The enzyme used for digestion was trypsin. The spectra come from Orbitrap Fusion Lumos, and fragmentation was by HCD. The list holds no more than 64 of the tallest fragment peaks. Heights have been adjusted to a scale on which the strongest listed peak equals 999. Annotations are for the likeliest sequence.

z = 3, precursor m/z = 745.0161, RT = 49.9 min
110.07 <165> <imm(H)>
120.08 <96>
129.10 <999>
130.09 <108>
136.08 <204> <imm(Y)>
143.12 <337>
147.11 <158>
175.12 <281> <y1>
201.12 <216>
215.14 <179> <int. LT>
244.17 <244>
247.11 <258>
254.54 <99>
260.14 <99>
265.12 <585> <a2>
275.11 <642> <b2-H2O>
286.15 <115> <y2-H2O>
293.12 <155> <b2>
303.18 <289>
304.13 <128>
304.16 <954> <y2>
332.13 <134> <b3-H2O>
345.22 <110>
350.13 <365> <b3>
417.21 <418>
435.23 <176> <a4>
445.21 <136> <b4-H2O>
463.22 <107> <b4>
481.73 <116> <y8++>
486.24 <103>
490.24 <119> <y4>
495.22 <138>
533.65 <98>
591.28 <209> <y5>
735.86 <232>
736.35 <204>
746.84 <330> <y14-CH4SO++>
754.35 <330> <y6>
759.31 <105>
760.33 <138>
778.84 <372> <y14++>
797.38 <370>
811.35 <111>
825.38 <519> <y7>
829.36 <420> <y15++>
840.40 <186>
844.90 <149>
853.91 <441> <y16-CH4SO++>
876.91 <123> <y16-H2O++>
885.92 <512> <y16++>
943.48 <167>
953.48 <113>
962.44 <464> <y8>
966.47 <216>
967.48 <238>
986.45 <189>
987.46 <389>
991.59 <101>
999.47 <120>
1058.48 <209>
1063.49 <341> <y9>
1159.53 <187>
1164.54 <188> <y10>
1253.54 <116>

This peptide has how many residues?
The peptide is 20 residues long.

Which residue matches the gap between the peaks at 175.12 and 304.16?
That is a gap of 129.04, so it matches glutamine (Q) with deamidation (residue mass 129.04).

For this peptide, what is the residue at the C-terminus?
R, that is, arginine.

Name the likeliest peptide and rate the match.
EYGILTGSM[Oxidation]TTTHAYTADQ[Deamidated]R
How sure: 95%

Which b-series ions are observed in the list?
b2, b3 and b4.

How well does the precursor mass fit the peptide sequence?
The error is +11.6 ppm relative to the theoretical m/z of 745.0074.